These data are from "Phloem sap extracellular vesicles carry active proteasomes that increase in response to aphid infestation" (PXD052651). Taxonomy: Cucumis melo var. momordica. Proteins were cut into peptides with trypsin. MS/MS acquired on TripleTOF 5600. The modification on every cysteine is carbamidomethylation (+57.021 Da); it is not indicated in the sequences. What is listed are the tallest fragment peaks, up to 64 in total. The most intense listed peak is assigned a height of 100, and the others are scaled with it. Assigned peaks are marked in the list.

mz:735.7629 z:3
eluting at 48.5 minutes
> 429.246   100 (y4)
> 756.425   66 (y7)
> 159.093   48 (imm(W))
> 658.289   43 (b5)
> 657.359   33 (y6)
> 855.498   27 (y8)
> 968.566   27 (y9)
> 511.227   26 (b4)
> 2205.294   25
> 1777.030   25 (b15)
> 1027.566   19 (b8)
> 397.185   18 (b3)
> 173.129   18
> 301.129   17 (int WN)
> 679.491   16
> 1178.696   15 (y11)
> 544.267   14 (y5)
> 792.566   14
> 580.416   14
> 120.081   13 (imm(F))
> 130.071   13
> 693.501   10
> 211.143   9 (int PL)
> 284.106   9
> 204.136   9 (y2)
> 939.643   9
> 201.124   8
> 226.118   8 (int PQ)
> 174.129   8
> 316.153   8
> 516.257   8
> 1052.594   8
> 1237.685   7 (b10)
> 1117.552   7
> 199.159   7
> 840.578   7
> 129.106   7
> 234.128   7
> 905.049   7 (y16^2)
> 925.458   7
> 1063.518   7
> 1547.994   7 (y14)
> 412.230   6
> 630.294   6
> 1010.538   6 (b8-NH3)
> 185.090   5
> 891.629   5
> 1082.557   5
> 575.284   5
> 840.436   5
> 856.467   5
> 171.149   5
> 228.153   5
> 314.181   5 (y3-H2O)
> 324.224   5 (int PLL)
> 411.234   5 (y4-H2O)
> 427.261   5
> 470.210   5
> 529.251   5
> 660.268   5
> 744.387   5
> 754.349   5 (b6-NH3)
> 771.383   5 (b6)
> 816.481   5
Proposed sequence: [Gln->pyro-Glu]-QVWNFIKKPLLVVLDPQGK, 0.99
PTMs: cyclisation to pyroglutamate on the N-terminus
Chemical formula: C107H169N25O25
Calculated mass: 2204.2721 Da
Intensity explained: 65%
Species: Cucumis melo
Measured neutral mass: 2204.267 Da
Order taken from the database: Q1-W3, P9-L10, P16-Q17, G18-K19